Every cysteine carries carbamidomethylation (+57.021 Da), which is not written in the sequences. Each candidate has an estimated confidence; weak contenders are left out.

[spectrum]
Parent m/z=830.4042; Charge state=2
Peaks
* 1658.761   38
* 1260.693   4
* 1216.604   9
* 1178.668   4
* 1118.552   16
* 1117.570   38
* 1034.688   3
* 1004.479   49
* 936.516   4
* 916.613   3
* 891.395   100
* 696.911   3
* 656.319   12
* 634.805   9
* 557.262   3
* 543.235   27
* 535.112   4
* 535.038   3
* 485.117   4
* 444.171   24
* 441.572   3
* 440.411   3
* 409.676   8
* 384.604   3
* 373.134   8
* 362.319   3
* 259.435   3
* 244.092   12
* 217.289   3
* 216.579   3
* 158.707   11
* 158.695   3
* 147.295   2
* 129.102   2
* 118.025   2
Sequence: NEEAVILPCTQTER
Confidence: 0.90
Calculated monoisotopic mass: 1658.7934 Da; Bonds covered: 6 of 13; Protein match: Transcription factor TFIIIB component B'' homolog (BDP1, A6H8Y1); Residues: 1508-1521; Observed mass: 1658.794 Da
Labelled peaks: b(2) at 244.09, b(3) at 373.13, b(4) at 444.17, b(5) at 543.24, b(6) at 656.32, y(7) at 891.40, y(8) at 1004.48, y(9) at 1117.57

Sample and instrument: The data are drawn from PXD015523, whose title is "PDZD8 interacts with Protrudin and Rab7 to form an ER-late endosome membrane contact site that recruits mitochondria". Organism: Homo sapiens. Sample conditions: strain: HCT116; material: cells; treatment: DSP crosslinking; extract: immunoprecipitation, on-bead tryptic digest. The proteins underwent trypsin digestion. Mass spectrometer: Q Exactive Plus. Processing: isotope clusters collapsed and converted to charge 1; other peaks left as measured.